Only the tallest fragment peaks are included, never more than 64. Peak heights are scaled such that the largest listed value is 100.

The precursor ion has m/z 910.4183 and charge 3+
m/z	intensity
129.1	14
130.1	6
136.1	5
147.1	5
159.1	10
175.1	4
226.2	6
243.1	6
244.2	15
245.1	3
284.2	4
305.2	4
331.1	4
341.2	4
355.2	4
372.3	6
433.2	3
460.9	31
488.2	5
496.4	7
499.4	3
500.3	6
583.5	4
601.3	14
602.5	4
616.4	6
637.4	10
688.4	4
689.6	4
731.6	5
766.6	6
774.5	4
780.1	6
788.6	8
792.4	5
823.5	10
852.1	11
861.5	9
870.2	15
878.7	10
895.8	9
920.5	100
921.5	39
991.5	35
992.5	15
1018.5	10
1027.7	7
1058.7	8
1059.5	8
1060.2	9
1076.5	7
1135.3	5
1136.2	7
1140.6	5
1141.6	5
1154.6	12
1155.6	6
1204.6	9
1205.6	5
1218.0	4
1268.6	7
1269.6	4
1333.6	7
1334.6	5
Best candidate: KNASSISQDSWEQNYAPGEGFQSAK (99%)
Modified residues: none; Molecular formula: C117H173N33O43; Calculated mass: 2728.2365 Da; Error: -1.3 ppm; Intensity explained: 67%; Cleavages seen: 16 of 24; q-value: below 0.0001; Protein match: Partitioning defective 3 homolog (Pard3, Q99NH2); Position in protein: 1224-1248; Neutral mass: 2728.233 Da; Order taken from the database: K1-N2, A3-S5, Q8-S10, G18-E19, G20-F21, S23-A24
Fragment matches:
* 147.1 = y1
* 305.2 = y3
* 433.2 = y4
* 637.4 = y6
* 823.5 = y8
* 920.5 = y9
* 460.9 = y9²⁺
* 991.5 = y10
* 496.4 = y10²⁺
* 1154.6 = y11
* 1268.6 = y12
* 243.1 = b2
* 488.2 = b5
* 601.3 = b6
* 688.4 = b7
* 1018.5 = b10
* 1204.6 = b11
* 1333.6 = b12
* 788.6 = b14²⁺
* 870.2 = b15²⁺
* 129.1 = y1-H2O
* 226.2 = b2-NH3
* 136.1 = immonium Y
* 159.1 = immonium W
* 602.5 = b6 iso1
* 921.5 = y9 iso1
* 992.5 = y10 iso1
* 1155.6 = y11 iso1
* 1205.6 = b11 iso1
* 1269.6 = y12 iso1
* 1334.6 = b12 iso1

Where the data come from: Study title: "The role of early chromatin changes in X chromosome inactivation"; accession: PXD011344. The sample was sourced from Mus musculus. Experimental condition: strain: TX1072 female embryonic stem cell line or derived clone; material: embryonic stem cell nuclear extract; extract: anti-FLAG immunoprecipitation, on-bead digest. The proteins underwent trypsin digestion. Measured on Orbitrap Fusion (HCD). Low-resolution MS/MS; allow 0.5 m/z on fragment masses.